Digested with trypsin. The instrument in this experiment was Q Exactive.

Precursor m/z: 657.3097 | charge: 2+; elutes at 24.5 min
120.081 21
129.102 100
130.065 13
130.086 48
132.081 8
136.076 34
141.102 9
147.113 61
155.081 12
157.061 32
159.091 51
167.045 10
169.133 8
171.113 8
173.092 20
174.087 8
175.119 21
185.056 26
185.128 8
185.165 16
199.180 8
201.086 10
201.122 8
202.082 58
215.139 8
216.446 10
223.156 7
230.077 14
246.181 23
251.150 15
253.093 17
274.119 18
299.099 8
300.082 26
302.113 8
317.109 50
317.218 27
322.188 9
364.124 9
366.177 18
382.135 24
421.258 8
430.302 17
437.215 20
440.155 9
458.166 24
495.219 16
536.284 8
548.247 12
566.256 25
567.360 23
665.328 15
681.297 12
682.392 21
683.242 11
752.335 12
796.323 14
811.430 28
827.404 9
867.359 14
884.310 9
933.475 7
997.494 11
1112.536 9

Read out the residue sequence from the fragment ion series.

With m/z 657.3097 and charge 2+, the precursor has a neutral mass of 1312.605 Da.

The y ions, taken from the C-terminus, build up from water plus a proton (19.018):
y1 147.113: +128.095 = K
y2 246.181: +99.068 = V
y3 317.218: +71.037 = A
y4 430.302: +113.084 = L/I
y5 567.360: +137.058 = H
y6 682.392: +115.032 = D
y7 811.430: +129.038 = E
y9 1112.536: +301.106 = a gap, perhaps D + W
Going from the last y ion to the whole peptide (MH+): 201.08 = a gap, perhaps N + S

b ladder as read from the N-terminus, with a proton (1.007) as the base:
b2 202.082: +201.075 = a gap, perhaps N + S
b3 317.109: +115.027 = D
b? 884.310: +567.201 = a stretch of undetermined residues

b 317.109 plus y 811.430 differs from the neutral mass plus two protons by 186.08 = W

Result: <201.075>DWEDHLAVK, incomplete where a mass is shown. Read L as L or I.

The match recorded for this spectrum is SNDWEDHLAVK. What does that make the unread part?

SN accounts for the 201.075 gap (calc. 201.075).
Total: 1312.605 Da calculated, 1312.605 Da from the precursor.

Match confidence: 0.99
Marked peaks:
| m/z | ion |
|---|---|
| 129.102 | y1-H2O |
| 147.113 | y1 |
| 202.082 | b2 |
| 159.091 | immonium W |
| 317.109 | b3 |
| 130.086 | y1-NH3 |
| 811.430 | y7 |
| 317.218 | y3 |
| 300.082 | b3-NH3 |
| 185.056 | b2-NH3 |
| 382.135 | internal EDH |
| 567.360 | y5 |
| 246.181 | y2 |
| 682.392 | y6 |
| 437.215 | internal DHLA |
| 274.119 | internal DW-CO |
| 366.177 | internal DHL |
| 253.093 | internal DH |
| 430.302 | y4 |
| 495.219 | internal EDHL |
| 251.150 | internal HL |
| 230.077 | internal ND |
| 884.310 | b7 |
| 364.124 | internal EDH-H2O |
| 322.188 | internal HLA |
| 1112.536 | y9 |
| 302.113 | internal DW |
| 174.087 | a2 |
| 171.113 | internal AV |
| 299.099 | b3-H2O |
| 185.128 | internal LA |
| 421.258 | internal HLAV |
| 223.156 | internal HL-CO |